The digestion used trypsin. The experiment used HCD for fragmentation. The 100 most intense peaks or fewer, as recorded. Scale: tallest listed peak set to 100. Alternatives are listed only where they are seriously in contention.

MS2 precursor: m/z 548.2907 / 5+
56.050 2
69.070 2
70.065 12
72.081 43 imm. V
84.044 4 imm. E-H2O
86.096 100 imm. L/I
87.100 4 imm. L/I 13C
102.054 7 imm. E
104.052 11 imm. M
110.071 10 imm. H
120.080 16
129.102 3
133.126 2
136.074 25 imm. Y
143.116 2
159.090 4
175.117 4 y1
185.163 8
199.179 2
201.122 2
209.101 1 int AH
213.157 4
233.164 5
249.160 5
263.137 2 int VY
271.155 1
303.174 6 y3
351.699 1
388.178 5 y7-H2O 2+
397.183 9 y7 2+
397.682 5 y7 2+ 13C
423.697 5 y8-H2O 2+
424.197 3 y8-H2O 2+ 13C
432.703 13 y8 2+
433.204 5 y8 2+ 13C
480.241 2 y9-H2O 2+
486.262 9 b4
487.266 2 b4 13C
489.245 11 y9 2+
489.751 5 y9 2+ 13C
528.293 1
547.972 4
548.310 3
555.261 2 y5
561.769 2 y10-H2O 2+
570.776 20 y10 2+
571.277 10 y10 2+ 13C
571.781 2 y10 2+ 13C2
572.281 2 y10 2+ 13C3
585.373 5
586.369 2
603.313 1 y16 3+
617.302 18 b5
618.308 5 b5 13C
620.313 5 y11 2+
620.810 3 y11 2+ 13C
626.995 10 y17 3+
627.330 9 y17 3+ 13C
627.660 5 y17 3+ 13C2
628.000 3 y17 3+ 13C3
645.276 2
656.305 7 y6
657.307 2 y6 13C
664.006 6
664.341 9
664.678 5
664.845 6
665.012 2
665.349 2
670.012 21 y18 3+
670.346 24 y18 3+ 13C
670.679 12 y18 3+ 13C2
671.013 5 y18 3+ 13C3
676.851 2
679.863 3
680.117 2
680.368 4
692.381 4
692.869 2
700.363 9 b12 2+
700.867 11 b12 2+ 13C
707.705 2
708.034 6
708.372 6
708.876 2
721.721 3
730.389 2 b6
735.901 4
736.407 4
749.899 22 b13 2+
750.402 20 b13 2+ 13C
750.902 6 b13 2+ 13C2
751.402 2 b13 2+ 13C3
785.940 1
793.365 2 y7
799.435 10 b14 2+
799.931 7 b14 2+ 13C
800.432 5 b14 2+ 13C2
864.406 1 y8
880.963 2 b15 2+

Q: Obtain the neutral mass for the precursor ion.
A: The expression (m/z − 1.00728) × 5 evaluates to 2736.417 Da.

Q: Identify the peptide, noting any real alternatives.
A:
- LRSEMIEAIREAVVYLAHTHDGAR, 99%

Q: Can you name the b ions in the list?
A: b4, b5, b6, b12, b13, b14 and b15.

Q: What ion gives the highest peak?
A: The identity of the m/z 86.096 peak is imm. L/I: the immonium ion of leucine or isoleucine.

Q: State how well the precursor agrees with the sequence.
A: From the calculated m/z, 548.2899, an error of +1.5 ppm follows.